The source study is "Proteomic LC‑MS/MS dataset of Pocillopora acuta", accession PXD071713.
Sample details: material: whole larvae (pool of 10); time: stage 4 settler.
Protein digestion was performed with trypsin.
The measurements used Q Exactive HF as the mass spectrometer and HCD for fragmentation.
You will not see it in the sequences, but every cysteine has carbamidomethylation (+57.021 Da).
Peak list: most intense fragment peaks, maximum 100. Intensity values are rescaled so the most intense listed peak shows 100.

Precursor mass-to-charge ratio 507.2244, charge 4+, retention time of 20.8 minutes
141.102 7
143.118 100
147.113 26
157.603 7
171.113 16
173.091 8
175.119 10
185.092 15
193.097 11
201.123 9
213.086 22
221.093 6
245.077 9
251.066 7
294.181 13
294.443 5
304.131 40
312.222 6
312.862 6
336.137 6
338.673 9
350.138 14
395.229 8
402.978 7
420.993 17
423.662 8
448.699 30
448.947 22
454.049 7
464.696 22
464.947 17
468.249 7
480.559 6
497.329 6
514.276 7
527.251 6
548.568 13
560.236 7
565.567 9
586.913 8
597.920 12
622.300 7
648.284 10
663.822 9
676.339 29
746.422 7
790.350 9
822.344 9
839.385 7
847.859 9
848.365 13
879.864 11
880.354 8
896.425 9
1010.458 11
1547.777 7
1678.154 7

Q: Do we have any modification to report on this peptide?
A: Yes, as follows: oxidation on M9.

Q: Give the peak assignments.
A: 143.12 = a_2, 676.34 = y_6, 147.11 = y_1, 464.70 = y_16^4, 464.95 = y_16^4 iso1, 171.11 = b_2, 548.57 = y_14^3, 294.18 = y_2, 848.37 = y_15-CH4SO^2 iso1, 1010.46 = y_9, 879.86 = y_15^2, 847.86 = y_15-CH4SO^2, 338.67 = y_6^2, 822.34 = y_14^2, 790.35 = y_14-CH4SO^2, 896.43 = y_8, 586.91 = y_15^3, 395.23 = y_3, 514.28 = y_4-H2O

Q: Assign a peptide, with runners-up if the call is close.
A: GIPDGYEHM[Oxidation]NGYGSHTFK
Certainty: 99%